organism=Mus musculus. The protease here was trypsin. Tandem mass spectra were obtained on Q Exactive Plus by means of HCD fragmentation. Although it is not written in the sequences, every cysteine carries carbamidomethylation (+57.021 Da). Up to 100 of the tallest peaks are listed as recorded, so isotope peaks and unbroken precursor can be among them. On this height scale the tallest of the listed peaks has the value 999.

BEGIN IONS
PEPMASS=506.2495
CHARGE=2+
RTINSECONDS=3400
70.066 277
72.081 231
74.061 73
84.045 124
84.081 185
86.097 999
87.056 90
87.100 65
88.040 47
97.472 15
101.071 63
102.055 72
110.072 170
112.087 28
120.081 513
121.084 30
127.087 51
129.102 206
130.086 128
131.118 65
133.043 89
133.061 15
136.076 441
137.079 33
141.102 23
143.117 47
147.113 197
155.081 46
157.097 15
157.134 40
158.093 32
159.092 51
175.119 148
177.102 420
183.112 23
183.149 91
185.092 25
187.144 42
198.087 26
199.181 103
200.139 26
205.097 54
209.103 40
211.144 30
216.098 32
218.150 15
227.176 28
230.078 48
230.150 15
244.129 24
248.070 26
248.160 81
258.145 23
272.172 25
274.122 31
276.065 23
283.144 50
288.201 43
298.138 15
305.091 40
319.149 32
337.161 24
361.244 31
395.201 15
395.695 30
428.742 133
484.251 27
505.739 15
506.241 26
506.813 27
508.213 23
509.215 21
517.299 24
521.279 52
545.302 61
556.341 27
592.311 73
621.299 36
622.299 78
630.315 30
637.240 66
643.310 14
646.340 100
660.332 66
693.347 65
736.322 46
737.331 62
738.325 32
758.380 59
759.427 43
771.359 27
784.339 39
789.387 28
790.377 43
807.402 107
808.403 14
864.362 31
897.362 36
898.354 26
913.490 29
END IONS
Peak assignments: 86.097: imm. L/I | 120.081: imm. F | 177.102: a2 | 129.102: y1-H2O | 147.113: y1 | 84.081: imm. K-NH3 | 130.086: y1-NH3 | 807.402: y7 | 87.056: imm. N | 133.043: imm. C(cam) | 248.160: y2 | 74.061: imm. T | 592.311: y5 | 87.100: imm. L/I+i | 205.097: b2 | 521.279: y4 | 790.377: y7-NH3 | 361.244: y3 | 395.695: y7-NH3²⁺ | 121.084: imm. F+i | 789.387: y7-H2O | 230.150: y2-H2O | 395.201: y7-H2O²⁺ | 808.403: y7+i
Likeliest peptide: GFNTACLTK [high]
PTMs: only the fixed ones | Theoretical neutral mass: 1010.4855 Da | Mass error: -1.1 ppm | Share of listed intensity explained: 46% | Bonds covered: 6 of 8 | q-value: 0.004 | Protein: Succinate dehydrogenase [ubiquinone] flavoprotein subunit, mitochondrial (Sdha, Q8K2B3) | Position in protein: 84-92 | Neutral mass: 1010.484 Da | Specificity: one end was not made by the enzyme | Order not fixed by the main ion series: G1-F2, N3-T4